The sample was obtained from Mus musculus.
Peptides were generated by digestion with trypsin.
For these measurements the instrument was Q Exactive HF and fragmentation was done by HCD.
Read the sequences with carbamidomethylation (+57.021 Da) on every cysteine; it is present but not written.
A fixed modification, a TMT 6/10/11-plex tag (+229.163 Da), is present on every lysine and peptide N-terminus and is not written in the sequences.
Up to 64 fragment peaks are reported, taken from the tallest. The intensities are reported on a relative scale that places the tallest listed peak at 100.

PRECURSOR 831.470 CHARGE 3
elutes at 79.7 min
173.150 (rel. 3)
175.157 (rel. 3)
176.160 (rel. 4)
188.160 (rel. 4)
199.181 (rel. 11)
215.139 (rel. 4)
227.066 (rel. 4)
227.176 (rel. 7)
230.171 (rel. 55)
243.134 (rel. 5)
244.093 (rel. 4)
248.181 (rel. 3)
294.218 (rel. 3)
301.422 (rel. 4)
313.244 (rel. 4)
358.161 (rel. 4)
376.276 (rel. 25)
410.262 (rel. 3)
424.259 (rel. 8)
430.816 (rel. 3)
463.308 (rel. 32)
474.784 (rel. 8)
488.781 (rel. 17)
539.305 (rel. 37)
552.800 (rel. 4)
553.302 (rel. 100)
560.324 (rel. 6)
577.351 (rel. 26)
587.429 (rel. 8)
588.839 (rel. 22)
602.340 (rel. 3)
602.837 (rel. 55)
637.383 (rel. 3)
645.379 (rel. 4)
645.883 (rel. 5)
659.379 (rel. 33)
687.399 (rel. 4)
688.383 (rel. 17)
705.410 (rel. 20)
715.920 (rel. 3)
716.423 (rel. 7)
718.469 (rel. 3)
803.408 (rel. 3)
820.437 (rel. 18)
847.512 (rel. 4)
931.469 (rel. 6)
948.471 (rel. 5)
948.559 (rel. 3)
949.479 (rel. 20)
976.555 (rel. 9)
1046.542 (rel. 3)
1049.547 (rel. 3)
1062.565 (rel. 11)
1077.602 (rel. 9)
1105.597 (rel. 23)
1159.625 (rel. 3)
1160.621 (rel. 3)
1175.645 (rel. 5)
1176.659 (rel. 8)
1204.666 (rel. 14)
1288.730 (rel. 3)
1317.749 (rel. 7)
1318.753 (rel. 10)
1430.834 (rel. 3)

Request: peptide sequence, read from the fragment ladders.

The precursor sits at m/z 831.470 with charge 3+, so the neutral mass is 2491.388 Da.

Stepping through the y ions from the C-terminus, beginning from water plus a proton (19.018):
y1 376.276: +357.258 = K(+229.16)
y2 463.308: +87.032 = S
y3 577.351: +114.043 = N
y4 705.410: +128.059 = Q
y5 820.437: +115.027 = D
y6 949.479: +129.042 = E
y7 1062.565: +113.086 = L/I
y8 1175.645: +113.080 = L/I
y9 1288.730: +113.085 = L/I
What remains between the final y ion and the whole peptide (MH+)? 1203.67 = a gap, not read here

b series, read from the N-terminus, starting from a proton (1.007):
b1 587.429: +586.422 = K(+229.16) with the terminal +229.16
b2 718.469: +131.040 = M
b3 847.512: +129.043 = E
b4 976.555: +129.043 = E
b5 1105.597: +129.042 = E
b6 1204.666: +99.069 = V
b7 1317.749: +113.083 = L/I
b8 1430.834: +113.085 = L/I

The sequence assigned to this spectrum is KMEEEVLLLEDQNSK, and its computed mass is 2491.381 Da. Telling L from I takes more than these masses.

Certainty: very high
Fragment annotation: 376.276 = y1, 463.308 = y2, 577.351 = y3, 705.410 = y4, 820.437 = y5, 949.479 = y6, 1062.565 = y7, 1175.645 = y8, 1288.730 = y9, 587.429 = b1, 294.218 = b1 2+, 718.469 = b2, 847.512 = b3, 424.259 = b3 2+, 976.555 = b4, 488.781 = b4 2+, 1105.597 = b5, 553.302 = b5 2+, 1204.666 = b6, 602.837 = b6 2+, 1317.749 = b7, 659.379 = b7 2+, 1430.834 = b8, 715.920 = b8 2+, 560.324 = y3-NH3, 687.399 = y4-H2O, 688.383 = y4-NH3, 803.408 = y5-NH3, 931.469 = y6-H2O, 948.559 = a4, 1077.602 = a5, 199.181 = int LL-CO, 215.139 = int LE-CO, 227.176 = int LL, 243.134 = int LE, 244.093 = int DQ, 358.161 = int EEV, 230.171 = cleaved tag, 1318.753 = b7 isotope